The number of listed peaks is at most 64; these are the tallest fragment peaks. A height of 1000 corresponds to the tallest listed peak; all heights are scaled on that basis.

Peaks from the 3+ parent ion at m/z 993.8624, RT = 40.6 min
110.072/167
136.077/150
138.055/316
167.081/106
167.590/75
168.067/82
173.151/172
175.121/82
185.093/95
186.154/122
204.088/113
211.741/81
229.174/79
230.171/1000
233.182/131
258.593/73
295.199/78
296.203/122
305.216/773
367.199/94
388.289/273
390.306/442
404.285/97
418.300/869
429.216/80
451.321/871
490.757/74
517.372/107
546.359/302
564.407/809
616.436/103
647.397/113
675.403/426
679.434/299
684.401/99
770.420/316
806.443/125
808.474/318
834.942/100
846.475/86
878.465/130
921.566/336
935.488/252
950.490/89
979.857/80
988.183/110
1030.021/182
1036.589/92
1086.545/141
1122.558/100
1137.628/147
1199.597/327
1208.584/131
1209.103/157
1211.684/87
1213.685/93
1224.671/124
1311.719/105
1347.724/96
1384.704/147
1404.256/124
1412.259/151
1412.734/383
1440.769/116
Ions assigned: 451.321: y1 +K[+304.2071], 564.407: y2 +L, 679.434: y3 +D, 808.474: y4 +E, 921.566: y5 +L, 1036.589: y6 +D, 1137.628: y7 +T, 1224.671: y8 +S, 1311.719: y9 +S, 418.300: b1 +[+304.2071]-I, 546.359: b2 +Q, 675.403: b3 +E, 806.443: b4 +M, 935.488: b5 +E, 684.401: b6²⁺ +K[+304.2071], 770.420: b8²⁺ +GD, 834.942: b9²⁺ +E, 878.465: b10²⁺ +S, 1030.021: b13²⁺ +STD, 1086.545: b14²⁺ +L, 1208.584: b16²⁺ +ED, 1209.103: y16-NH3²⁺, 1199.597: b16-H2O²⁺, 390.306: a1, 647.397: a3, 988.183: prec-NH3³⁺, 305.216: whole tag
Likeliest peptide: [+304.2071]-IQEMEK[+304.2071]GDESSTDLEDLK[+304.2071] (99%)
Modified residues: a TMTpro tag on the N-terminus, a TMTpro tag on K6 and a TMTpro tag on K18 | Chemical formula: C108[13C]21H214N24[15N]6O46S | Calculated monoisotopic mass: 2978.5576 Da | Bond coverage: 16 of 17 | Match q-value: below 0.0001 | Source protein: Protein spire homolog 1 (Spire1, Q52KF3)

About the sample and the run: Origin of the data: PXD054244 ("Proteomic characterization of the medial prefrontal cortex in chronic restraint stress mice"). The sample analysed here came from Mus musculus. Experimental condition: material: medial prefrontal cortex. For digestion, trypsin was used. The instrument in this experiment was Orbitrap Fusion Lumos.